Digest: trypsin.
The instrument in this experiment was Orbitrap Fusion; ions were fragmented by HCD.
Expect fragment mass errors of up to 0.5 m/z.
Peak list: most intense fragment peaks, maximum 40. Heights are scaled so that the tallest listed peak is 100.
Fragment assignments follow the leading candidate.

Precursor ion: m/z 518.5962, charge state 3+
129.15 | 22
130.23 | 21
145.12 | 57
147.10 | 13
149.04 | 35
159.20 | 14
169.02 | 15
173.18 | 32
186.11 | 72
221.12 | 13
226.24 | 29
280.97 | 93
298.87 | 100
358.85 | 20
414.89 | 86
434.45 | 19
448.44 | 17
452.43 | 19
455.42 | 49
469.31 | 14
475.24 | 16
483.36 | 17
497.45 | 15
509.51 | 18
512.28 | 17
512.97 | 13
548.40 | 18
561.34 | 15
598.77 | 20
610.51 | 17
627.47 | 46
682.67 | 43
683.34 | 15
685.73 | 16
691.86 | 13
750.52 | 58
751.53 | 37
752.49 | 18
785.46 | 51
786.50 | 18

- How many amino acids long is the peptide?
  13 residues.

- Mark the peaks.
  y1 +K = 147.10, y4++ +YYS = 280.97, y6 +PQ = 785.46, y9++ +PKW = 598.77, y10++ +G = 627.47, b2 +TA = 173.18, b5 +QGP = 455.42, y1-H2O = 129.15, a2 = 145.12, parent-H2O+++ = 512.97, imm. W = 159.20, y6 iso1 = 786.50

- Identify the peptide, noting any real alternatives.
  TAQGPKWPQYYSK
Estimated probability: 0.99

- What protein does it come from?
  Uncharacterized protein (BK022_21845, A0A1S1P399), residues 71 to 83 (other genes whose proteins hold it: 1).

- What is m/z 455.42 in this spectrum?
  m/z 455.42 is labelled b5, which refers to the first 5 residues (TAQGP), charge 1+.

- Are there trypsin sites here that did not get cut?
  The sequence shows 1: after K6.